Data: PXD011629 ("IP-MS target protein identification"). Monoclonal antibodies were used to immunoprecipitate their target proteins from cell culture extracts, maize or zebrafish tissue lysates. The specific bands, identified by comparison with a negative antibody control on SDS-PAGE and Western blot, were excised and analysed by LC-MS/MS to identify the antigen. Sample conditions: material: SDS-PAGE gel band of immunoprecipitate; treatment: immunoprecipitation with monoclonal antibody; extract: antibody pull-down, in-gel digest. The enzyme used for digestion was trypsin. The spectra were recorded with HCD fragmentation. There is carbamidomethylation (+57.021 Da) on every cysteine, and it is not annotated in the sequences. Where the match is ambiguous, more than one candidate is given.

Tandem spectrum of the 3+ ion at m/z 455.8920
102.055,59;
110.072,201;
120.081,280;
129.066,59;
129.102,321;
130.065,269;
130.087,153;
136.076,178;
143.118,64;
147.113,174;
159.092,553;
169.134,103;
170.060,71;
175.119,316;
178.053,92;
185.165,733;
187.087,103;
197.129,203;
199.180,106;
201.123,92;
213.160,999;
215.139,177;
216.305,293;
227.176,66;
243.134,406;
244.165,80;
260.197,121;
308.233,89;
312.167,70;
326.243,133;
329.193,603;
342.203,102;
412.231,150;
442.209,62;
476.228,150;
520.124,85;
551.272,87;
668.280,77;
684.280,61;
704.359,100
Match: KFDIEAWM[+15.9949]PGR (prob. 90%)
Mods: oxidation on M8
Chemical formula: C62H92N16O17S
Explained intensity: 28%
Backbone bonds with an ion: 4 of 10
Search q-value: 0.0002
Matched peaks: 102.055: imm E; 120.081: imm F; 159.092: imm W; 175.119: y1; 312.167: y3-NH3; 329.193: y3; 412.231: y4-CH4SO; 476.228: y4; 704.359: b6